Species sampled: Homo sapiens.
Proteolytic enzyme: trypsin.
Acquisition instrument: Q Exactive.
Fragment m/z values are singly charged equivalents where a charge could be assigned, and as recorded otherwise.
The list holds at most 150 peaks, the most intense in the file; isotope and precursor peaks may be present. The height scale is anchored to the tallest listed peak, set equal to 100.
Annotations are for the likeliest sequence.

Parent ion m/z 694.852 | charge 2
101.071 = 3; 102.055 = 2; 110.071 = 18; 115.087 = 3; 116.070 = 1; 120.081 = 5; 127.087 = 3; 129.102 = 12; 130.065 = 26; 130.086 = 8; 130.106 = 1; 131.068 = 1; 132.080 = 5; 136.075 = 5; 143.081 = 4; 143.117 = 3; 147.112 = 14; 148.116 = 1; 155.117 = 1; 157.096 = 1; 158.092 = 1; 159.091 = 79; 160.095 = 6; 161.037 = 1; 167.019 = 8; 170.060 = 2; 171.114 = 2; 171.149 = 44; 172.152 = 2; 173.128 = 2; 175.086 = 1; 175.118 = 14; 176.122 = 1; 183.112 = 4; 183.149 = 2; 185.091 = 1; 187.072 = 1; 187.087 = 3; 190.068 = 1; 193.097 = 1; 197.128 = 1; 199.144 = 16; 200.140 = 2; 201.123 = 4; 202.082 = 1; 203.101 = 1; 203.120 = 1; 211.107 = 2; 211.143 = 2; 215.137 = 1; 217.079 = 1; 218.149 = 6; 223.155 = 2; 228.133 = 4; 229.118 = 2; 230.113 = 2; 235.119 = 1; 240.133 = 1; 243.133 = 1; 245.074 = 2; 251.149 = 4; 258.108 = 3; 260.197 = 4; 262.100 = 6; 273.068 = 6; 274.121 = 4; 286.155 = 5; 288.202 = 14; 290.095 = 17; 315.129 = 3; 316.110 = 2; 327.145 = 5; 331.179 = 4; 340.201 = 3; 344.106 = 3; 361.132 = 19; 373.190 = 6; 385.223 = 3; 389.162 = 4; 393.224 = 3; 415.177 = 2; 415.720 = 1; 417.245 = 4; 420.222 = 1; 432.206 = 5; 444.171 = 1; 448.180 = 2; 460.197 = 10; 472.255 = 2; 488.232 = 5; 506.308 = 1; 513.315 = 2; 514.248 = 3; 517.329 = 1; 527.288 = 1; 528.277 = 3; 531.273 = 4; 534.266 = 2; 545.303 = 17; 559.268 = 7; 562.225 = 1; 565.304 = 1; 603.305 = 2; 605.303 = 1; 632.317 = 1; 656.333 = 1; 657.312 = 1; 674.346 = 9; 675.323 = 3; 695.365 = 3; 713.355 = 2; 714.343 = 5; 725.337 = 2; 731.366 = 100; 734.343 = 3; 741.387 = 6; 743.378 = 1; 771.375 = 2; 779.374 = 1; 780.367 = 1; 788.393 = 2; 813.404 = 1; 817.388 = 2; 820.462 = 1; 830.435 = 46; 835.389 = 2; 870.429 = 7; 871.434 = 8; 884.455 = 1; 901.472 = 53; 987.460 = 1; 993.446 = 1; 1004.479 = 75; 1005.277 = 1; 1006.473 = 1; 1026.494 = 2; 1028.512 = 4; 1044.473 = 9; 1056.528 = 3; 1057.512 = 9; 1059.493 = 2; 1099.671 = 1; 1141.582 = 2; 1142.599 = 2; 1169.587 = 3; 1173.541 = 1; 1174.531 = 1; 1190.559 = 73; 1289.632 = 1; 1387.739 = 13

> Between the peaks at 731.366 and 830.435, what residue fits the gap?
The separation is 99.069, consistent with valine (V) at residue mass 99.068.

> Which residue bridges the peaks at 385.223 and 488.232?
Taking the difference yields 103.009, in agreement with cysteine (C), residue mass 103.009.

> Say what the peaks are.
mz,ion
175.12,y1
288.20,y2
417.25,y3
545.30,y4
674.35,y5
731.37,y6
830.44,y7
415.72,y7++
901.47,y8
1004.48,y9
1190.56,y10
1289.63,y11
199.14,b2
385.22,b3
488.23,b4
559.27,b5
158.09,y1-NH3
527.29,y4-H2O
528.28,y4-NH3
656.33,y5-H2O
657.31,y5-NH3
713.36,y6-H2O
714.34,y6-NH3
813.40,y7-NH3
987.46,y9-NH3
1173.54,y10-NH3
171.15,a2
531.27,a5
129.10,internal-VG-CO
143.12,internal-AV-CO
157.10,internal-VG
171.11,internal-AV
187.07,internal-GE
215.14,internal-EL-CO
228.13,internal-AVG
230.11,internal-EQ-CO
243.13,internal-EL
258.11,internal-EQ
262.10,internal-WC-CO
274.12,internal-CAV
286.16,internal-VW
290.10,internal-WC
315.13,internal-GEQ
361.13,internal-WCA
389.16,internal-VWC
444.17,internal-GEQE
460.20,internal-VWCA
101.07,imm(Q)
102.06,imm(E)
159.09,imm(W)
130.11,internal-VG-CO isotope
160.10,imm(W) isotope
172.15,a2 isotope
176.12,y1 isotope

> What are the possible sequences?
{"VVWCAVGEQELR": "99%"}

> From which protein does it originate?
Lactotransferrin (LTF, P02788), residues 364 to 375.

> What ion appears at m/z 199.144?
The peak at m/z 199.144 is the ion b2, which here means the first 2 residues (VV), charge 1+.

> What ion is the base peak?
Ion: y6. m/z: 731.366. Corresponds to the last 6 residues (GEQELR), charge 1+.